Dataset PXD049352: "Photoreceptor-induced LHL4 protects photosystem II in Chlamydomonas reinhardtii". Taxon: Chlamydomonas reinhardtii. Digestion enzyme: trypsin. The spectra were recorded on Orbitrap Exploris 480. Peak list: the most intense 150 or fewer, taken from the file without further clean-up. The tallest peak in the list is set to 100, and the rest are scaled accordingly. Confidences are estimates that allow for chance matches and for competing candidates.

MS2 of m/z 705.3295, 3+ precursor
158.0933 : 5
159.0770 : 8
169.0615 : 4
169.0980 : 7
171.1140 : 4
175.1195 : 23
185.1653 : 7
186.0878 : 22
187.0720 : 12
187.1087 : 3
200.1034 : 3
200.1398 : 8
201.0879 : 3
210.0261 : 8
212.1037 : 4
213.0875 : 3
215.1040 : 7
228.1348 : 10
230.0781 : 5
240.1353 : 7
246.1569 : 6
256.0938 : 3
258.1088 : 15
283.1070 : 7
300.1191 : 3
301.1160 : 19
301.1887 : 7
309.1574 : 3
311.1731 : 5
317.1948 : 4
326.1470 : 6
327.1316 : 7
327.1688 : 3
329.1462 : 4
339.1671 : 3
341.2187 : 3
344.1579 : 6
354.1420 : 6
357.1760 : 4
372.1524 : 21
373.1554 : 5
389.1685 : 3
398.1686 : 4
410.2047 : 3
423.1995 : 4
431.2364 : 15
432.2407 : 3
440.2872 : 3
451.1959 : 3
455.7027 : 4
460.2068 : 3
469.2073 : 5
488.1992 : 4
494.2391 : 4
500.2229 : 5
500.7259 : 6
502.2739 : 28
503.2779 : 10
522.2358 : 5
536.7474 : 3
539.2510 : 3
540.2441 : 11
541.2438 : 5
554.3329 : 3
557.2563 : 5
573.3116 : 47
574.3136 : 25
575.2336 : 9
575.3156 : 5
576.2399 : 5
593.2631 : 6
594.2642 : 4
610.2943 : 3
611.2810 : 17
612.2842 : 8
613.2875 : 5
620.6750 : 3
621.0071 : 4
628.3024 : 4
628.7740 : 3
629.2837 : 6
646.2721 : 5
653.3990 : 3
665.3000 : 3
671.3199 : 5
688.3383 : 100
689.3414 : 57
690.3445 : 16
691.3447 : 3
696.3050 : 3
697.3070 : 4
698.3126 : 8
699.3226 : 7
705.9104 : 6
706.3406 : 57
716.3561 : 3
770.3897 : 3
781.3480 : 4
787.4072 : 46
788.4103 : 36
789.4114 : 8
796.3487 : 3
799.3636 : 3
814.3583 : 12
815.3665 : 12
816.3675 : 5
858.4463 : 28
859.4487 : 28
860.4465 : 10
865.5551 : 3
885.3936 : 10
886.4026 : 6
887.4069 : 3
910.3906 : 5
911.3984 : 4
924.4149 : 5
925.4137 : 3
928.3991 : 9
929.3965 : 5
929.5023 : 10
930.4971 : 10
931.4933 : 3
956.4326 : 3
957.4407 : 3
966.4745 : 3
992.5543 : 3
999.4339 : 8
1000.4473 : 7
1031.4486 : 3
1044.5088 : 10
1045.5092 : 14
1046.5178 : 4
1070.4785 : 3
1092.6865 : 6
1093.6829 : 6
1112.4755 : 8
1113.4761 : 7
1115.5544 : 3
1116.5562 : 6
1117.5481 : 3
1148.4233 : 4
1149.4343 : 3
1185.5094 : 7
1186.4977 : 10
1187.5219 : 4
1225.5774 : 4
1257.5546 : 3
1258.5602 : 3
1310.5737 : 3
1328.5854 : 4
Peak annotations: y1 +R at 175.1195 | y2 +A at 246.1569 | y3 +A at 317.1948 | y4 +N at 431.2364 | y5 +A at 502.2739 | y6 +A at 573.3116 | y7 +D at 688.3383 | y8 +V at 787.4072 | y9 +A at 858.4463 | y11 +DA at 1044.5088 | y12 +A at 1115.5544 | b3 +AGG at 186.0878 | b4 +D at 301.1160 | b5 +A at 372.1524 | b6 +P at 469.2073 | b7 +A at 540.2441 | b8 +A at 611.2810 | b9 +S at 698.3126 | b10 +T at 799.3636 | b11 +E at 928.3991 | b12 +A at 999.4339 | b13 +A at 1070.4785 | b14 +D at 1185.5094 | y7-NH3 at 671.3199 | y8-NH3 at 770.3897 | y21-NH3²⁺ at 956.4326 | b4-H2O at 283.1070 | b5-H2O at 354.1420 | b6-H2O at 451.1959 | b7-H2O at 522.2358 | b8-H2O at 593.2631 | b10-H2O at 781.3480 | b11-H2O at 910.3906 | a3 at 158.0933 | a5 at 344.1579 | int. AS at 159.0770 | int. AP at 169.0980 | int. AV at 171.1140 | int. DA at 187.0720 | int. VD-CO at 187.1087 | int. EA at 201.0879 | int. VD at 215.1040 | int. GGD at 230.0781 | int. APA at 240.1353 | int. AAD at 258.1088 | int. APAA at 311.1731 | int. PAAS at 327.1688 | int. AADA at 329.1462 | int. DAAV at 357.1760 | int. ASTE at 389.1685 | int. PAASTE at 557.2563 | b5 M+1 at 373.1554 | y4 M+1 at 432.2407 | y5 M+1 at 503.2779 | b7 M+1 at 541.2438 | y6 M+1 at 574.3136 | y6 M+2 at 575.3156 | b8-H2O M+1 at 594.2642 | b8 M+1 at 612.2842 | b8 M+2 at 613.2875 | y7 M+1 at 689.3414 | y7 M+2 at 690.3445 | y7 M+3 at 691.3447 | y8 M+1 at 788.4103 | y8 M+2 at 789.4114 | y9 M+1 at 859.4487 | y9 M+2 at 860.4465 | b11-H2O M+1 at 911.3984 | b11 M+1 at 929.3965
Proposed sequence: AGGDAPAASTEAADAAVDAANAAR
Confidence: 99%
Could also be: none found
Mods: none
Calculated mass: 2112.9672 Da
Intensity explained: 65%
Bond coverage: 21 of 23
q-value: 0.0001
Source protein: Uncharacterized protein (CHLRE_12g549350v5, A0A2K3D6A0)
Protein positions: 109-132
Protein's organism: Chlamydomonas reinhardtii